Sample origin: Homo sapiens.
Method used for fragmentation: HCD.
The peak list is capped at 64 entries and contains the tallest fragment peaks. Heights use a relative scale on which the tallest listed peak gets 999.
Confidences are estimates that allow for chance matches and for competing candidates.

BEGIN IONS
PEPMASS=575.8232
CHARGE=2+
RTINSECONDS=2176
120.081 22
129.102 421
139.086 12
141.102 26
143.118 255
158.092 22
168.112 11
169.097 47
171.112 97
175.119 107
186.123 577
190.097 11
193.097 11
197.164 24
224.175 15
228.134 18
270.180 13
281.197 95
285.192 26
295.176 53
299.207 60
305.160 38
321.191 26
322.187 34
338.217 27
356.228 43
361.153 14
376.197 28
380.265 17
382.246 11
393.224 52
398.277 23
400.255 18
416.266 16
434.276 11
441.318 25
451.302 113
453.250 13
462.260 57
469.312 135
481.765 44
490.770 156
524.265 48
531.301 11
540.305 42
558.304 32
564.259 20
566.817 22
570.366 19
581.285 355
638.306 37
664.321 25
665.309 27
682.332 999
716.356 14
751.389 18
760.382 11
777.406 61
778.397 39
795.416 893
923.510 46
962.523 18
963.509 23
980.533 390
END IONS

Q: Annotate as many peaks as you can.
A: 120.08 Imm-F; 143.12 a1; 158.09 y1-NH3; 171.11 b1; 175.12 y1; 186.12 internal GK; 228.13 b2; 299.21 internal GKL; 305.16 y2-NH3; 322.19 y2; 338.22 b3-H2O; 356.23 b3; 361.15 internal TGMA; 376.20 y3-NH3; 393.22 y3; 400.26 internal GKLT; 441.32 a4; 451.30 b4-H2O; 453.25 y8-H2O++; 462.26 y8++; 469.31 b4; 481.77 y9-H2O++; 490.77 y9++; 524.27 y4; 564.26 y5-NH3; 566.82 precursor-H2O++; 581.29 y5; 664.32 y6-H2O; 665.31 y6-NH3; 682.33 y6; 777.41 y7-H2O; 778.40 y7-NH3; 795.42 y7; 923.51 y8; 962.52 y9-H2O; 963.51 y9-NH3; 980.53 y9

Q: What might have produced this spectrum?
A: [Acetyl]-KGKLTGMAFR
Reliability: firm, 99%
Alternatives: -

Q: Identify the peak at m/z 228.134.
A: mz=228.134; ion=b2; description=the first 2 residues (KG), charge 1+

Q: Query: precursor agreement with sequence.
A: The calculated m/z comes out at 575.8237, for an error of -0.9 ppm.

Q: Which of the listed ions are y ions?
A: y1, y2, y3, y4, y5, y6, y7, y8 and y9.